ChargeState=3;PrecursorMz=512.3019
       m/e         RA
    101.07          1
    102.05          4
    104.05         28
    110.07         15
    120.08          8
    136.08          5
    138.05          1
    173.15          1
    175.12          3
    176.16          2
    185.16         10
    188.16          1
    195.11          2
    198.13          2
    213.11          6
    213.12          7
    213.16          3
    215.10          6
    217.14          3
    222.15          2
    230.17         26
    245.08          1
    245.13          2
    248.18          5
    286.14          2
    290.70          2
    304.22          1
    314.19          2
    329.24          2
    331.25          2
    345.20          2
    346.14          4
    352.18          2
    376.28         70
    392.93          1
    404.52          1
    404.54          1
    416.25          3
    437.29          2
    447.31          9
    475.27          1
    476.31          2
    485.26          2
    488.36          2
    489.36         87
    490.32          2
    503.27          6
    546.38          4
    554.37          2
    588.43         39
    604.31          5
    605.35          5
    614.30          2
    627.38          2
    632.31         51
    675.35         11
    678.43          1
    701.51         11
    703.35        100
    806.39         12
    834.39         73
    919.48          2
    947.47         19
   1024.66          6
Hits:
1) (tmt)-DGTEAMLVLK(tmt)	0.99
Modifications: a TMT 6/10/11-plex tag on the N-terminus and a TMT 6/10/11-plex tag on K10 | Chemical formula: C62[13C]8H121N13[15N]2O20S | Calculated monoisotopic mass: 1533.8842 Da | Error: -0.2 ppm | Share of listed intensity explained: 82% | Bond coverage: 8 of 9 | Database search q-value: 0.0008 | Source protein: GPI-anchor transamidase component PIGU (PIGU, Q9H490) | Measured neutral mass: 1533.884 Da
Marked peaks: 102.05 imm. E, 104.05 imm. M, 185.16 int. LV-CO, 213.16 int. LV, 217.14 int. ML-CO, 230.17 tag ion, 245.13 int. ML, 345.20 b1, 376.28 y1, 475.27 a3, 485.26 b3-H2O, 489.36 y2, 503.27 b3, 588.43 y3, 604.31 a4, 614.30 b4-H2O, 632.31 b4, 675.35 a5, 701.51 y4, 703.35 b5, 806.39 a6, 834.39 b6, 919.48 a7, 947.47 b7

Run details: Sample organism: Homo sapiens. Protein cleavage by trypsin. Note that the instrument was Q Exactive HF-X. Charge deconvolution was applied to those fragments whose charge was readable.